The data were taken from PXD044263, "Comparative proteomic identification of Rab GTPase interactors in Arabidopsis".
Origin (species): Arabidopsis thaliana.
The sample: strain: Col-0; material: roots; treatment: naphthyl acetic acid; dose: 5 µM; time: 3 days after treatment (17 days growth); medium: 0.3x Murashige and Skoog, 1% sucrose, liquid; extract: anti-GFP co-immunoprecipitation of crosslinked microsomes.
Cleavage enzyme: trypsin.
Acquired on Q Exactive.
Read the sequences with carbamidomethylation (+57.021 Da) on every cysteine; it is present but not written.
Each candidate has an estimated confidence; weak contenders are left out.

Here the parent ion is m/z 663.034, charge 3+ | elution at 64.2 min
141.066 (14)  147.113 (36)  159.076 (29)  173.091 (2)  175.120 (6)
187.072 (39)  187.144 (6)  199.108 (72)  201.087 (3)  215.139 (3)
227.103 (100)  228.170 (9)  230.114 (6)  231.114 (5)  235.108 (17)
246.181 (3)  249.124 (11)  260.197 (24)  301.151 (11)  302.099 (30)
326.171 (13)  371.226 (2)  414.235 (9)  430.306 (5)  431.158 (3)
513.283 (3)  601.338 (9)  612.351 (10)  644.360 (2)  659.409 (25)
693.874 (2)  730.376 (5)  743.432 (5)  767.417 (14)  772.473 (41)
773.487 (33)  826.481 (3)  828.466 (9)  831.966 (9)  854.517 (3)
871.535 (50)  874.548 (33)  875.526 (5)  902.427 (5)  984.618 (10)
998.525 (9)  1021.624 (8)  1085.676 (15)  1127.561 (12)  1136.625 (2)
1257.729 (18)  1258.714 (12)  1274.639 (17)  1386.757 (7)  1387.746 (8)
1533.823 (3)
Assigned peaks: y1 +K at 147.113, y2 +L at 260.197, y6 at 772.473, y7 +V at 871.535, y8 +L at 984.618, y9 +T at 1085.676, y11 +GD at 1257.729, y12 +E at 1386.757, y12++ at 693.874, y13 +F at 1533.823, y13++ at 767.417, b2 +[Delta:H(2)C(2)]-AE at 227.103, b3 +V at 326.171, b5 +KF at 601.338, b6 +E at 730.376, b8 +GD at 902.427, y3-H2O at 371.226, y7-NH3 at 854.517, a2 at 199.108, internal EG-CO at 159.076, internal EG at 187.072, internal TL-CO at 187.144, internal TL at 215.139, internal VK at 228.170, internal EGD at 302.099
Putative peptide: [Delta:H(2)C(2)]-AEVKFEGDTLVNRIELK 0.90
Explained intensity: 64% | Bond coverage: 11 of 16 | Protein match: Green fluorescent protein (GFP, P42212) | Species: Aequorea victoria | Neutral mass: 1986.080 Da | Stretches of unproven order: A1-E2, G7-D8, N12-E15